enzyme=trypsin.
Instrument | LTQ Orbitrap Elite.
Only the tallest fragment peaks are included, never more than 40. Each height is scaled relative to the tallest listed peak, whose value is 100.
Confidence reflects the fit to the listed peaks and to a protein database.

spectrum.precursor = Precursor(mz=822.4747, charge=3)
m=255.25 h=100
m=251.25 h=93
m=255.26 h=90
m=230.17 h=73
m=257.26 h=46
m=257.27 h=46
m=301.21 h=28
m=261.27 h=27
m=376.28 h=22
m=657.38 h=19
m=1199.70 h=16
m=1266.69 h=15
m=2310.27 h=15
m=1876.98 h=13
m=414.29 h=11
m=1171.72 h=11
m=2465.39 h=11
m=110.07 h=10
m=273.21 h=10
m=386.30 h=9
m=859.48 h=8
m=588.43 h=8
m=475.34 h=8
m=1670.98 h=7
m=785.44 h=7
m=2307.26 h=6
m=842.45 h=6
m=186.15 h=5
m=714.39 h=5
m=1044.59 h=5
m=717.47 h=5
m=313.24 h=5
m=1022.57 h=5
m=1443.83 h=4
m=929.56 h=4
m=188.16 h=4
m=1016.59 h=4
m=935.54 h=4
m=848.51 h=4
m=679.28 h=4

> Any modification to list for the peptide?
Yes, record a TMT 6/10/11-plex tag on the N-terminus, a TMT 6/10/11-plex tag on K8 and a TMT 6/10/11-plex tag on K17.

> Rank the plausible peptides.
[+229.1629]-AIQDGAGK[+229.1629]PFSSMELVK[+229.1629] 99%

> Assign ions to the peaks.
376.28 y1, 475.34 y2, 588.43 y3, 717.47 y4, 848.51 y5, 935.54 y6, 1022.57 y7, 1266.69 y9, 301.21 b1, 414.29 b2, 657.38 b4, 714.39 b5, 785.44 b6, 842.45 b7, 1199.70 b8, 1443.83 b10, 273.21 a1, 386.30 a2, 1171.72 a8, 2465.39 precursor, 679.28 internal-PFSSME, 230.17 whole tag

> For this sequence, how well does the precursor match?
Using the theoretical m/z of 822.4729, one obtains an error of +2.2 ppm.